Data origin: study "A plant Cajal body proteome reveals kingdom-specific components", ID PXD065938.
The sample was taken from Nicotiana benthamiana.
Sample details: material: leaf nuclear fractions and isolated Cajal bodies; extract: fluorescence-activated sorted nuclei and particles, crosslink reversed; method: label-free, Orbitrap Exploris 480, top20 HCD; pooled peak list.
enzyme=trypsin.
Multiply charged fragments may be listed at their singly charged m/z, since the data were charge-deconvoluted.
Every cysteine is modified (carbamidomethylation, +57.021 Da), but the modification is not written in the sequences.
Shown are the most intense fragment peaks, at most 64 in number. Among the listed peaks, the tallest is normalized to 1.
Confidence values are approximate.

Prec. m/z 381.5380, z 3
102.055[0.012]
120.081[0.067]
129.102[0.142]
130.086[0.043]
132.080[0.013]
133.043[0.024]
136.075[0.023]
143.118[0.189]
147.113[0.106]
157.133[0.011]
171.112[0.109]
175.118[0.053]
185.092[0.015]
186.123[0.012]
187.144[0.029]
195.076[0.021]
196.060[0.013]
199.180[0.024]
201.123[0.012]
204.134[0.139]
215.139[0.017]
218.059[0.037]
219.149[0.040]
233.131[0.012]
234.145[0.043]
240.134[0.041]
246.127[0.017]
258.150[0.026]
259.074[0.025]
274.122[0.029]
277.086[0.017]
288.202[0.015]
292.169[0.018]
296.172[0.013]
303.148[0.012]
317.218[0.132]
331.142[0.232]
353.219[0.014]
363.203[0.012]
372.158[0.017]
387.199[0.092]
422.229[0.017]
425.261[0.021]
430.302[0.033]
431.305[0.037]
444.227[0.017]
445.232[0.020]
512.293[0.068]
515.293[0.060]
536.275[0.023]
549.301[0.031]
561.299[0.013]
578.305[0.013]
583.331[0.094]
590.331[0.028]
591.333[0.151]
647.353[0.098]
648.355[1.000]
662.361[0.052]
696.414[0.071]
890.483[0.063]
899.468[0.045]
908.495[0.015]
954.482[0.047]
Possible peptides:
- AVEM(+15.99)IASHLR (99%)
PTMs: oxidation on M4 | Elemental formula: C48H83N15O15S | Monoisotopic mass: 1141.5914 Da | Precursor error: +0.7 ppm | Bonds covered: 8 of 9 | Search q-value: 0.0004 | Order taken from the database: A1-V2
Peaks accounted for:
- y1+ +R, 175.118
- y2+ +L, 288.202
- y3+ +H, 425.261
- y4+ +S, 512.293
- y5+ +A, 583.331
- y5++, 292.169
- y6+ +I, 696.414
- y7++ +M(+15.99), 422.229
- b2+ +AV, 171.112
- y8-CH4SO+, 908.495
- y8-H2O+, 954.482
- a2+, 143.118
- imm. E, 102.055